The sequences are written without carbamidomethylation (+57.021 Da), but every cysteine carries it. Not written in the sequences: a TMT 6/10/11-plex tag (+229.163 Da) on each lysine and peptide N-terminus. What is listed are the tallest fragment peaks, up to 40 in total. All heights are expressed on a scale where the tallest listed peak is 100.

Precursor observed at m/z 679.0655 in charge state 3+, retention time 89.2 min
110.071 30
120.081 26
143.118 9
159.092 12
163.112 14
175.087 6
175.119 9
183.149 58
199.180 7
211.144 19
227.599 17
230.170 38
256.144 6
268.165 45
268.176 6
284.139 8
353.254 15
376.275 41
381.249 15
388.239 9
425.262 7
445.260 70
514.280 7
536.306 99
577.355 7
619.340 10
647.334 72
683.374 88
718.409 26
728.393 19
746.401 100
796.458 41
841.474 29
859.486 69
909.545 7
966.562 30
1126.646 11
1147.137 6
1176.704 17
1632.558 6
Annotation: y1 +K at 376.275, y2 +C at 536.306, y3 +F at 683.374, y4 +L at 796.458, y5 +L at 909.545, y6 +G at 966.562, y8 +PI at 1176.704, b2 +SA at 388.239, b3 +G at 445.260, b4 +W[Oxidation] at 647.334, b5 +V at 746.401, b6 +I at 859.486, b9 +PIG at 1126.646, b5-H2O at 728.393, b6-H2O at 841.474, a4 at 619.340, a5 at 718.409, IP-CO internal at 183.149, IP internal at 211.144, PIG internal at 268.165, IPIG internal at 381.249, immonium F at 120.081, immonium W at 159.092, whole tag at 230.170
Interpretation: SAGW[Oxidation]VIPIGLLFCK, fairly confident
Chemical formula: C91[13C]8H157N19[15N]2O22S
Error: +0.2 ppm
Matched intensity: 86%
Backbone bonds with an ion: 11 of 13
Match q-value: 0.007
Stretches of unproven order: S1-A2, P7-I8

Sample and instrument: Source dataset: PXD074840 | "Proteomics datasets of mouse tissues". Material from Mus musculus was analysed. Sample conditions: strain: C57BL/6N; sex: male and female mixed in TMT set. Proteins were digested with trypsin. Spectra from Orbitrap Exploris 240, fragmentation method HCD.